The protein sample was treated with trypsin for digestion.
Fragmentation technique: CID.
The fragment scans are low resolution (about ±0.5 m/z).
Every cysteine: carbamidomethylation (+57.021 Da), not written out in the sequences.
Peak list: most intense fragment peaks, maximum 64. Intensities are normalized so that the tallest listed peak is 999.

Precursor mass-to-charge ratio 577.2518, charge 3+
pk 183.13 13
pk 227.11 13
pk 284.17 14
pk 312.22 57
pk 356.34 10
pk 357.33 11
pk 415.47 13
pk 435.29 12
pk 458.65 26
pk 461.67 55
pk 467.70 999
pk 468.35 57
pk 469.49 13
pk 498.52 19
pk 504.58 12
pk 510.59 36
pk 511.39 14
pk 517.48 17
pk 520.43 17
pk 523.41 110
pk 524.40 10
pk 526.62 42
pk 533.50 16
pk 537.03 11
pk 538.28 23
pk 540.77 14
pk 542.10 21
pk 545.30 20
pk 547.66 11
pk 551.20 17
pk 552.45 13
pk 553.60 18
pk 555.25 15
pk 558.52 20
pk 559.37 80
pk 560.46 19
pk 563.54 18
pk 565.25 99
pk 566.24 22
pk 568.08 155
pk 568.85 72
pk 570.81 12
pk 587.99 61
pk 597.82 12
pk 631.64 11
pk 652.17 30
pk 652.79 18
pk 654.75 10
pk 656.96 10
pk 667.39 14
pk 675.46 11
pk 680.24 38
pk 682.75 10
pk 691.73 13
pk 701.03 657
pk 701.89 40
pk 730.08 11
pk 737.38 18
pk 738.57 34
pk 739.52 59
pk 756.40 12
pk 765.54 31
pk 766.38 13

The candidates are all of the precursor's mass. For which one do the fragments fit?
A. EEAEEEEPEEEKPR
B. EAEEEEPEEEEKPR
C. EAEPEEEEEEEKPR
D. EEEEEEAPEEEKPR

The answer is C, EAEPEEEEEEEKPR. Compare the matched b and y ions: 3 for A, 5 for B, 7 for C and 2 for D.

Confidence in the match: 99%
Annotated peaks:
312.22	b3-H2O
458.65	y7^2
467.70	y11^3
523.41	y8^2
538.28	b5-H2O
587.99	y9^2
701.03	y11^2
765.54	y12^2